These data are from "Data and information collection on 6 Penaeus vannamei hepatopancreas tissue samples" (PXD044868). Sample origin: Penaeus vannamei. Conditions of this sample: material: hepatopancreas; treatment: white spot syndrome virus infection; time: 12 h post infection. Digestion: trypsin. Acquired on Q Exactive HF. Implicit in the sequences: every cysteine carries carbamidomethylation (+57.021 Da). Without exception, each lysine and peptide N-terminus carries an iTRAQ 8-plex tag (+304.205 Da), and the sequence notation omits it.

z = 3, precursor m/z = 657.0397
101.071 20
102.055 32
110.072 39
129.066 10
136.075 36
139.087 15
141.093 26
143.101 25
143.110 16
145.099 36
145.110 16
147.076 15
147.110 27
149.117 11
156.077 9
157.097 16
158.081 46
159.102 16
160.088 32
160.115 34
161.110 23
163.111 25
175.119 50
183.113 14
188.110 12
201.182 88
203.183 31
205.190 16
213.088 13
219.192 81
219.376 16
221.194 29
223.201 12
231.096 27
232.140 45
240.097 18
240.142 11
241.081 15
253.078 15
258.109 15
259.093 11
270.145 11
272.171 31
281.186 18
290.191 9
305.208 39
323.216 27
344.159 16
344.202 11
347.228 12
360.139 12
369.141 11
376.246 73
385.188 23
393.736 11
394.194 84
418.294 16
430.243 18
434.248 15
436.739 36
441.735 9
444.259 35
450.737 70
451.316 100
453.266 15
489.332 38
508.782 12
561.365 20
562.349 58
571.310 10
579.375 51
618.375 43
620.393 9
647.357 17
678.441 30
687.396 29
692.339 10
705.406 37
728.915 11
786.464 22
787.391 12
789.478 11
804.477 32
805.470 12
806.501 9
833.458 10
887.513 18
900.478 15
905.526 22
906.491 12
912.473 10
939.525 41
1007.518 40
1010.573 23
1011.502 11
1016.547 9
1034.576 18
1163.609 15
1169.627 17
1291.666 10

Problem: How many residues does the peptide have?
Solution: The peptide has 12 residues.

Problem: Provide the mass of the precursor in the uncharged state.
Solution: Mass (neutral) 1968.097 Da, computed as (m/z − 1.00728) × 3.

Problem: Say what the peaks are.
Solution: immonium Q = 101.07; immonium E = 102.06; y2(2+) = 290.19; int TEE = 360.14; b1 = 376.25; y1 = 451.32; b2 = 489.33; y2-H2O = 561.37; y2-NH3 = 562.35; y2 = 579.38; b3 = 618.38; y3 = 678.44; b4-H2O = 687.40; b4 = 705.41; b5-H2O = 786.46; y4-NH3 = 789.48; b5 = 804.48; y4 = 806.50; b6-H2O = 887.51; b6 = 905.53; b7-H2O = 1016.55; b8 = 1163.61; b9 = 1291.67

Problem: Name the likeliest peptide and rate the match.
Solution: AIESVTEEQVQK (confidence 0.99)

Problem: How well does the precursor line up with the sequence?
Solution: m/z (calc) = 657.0402; error = -0.8 ppm.

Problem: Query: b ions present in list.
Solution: b1, b2, b3, b4, b5, b6, b8 and b9.

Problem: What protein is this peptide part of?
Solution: GrpE protein homolog (C7M84_018762, A0A3R7PYB1), residues 56 to 67 (shared; other genes: 1).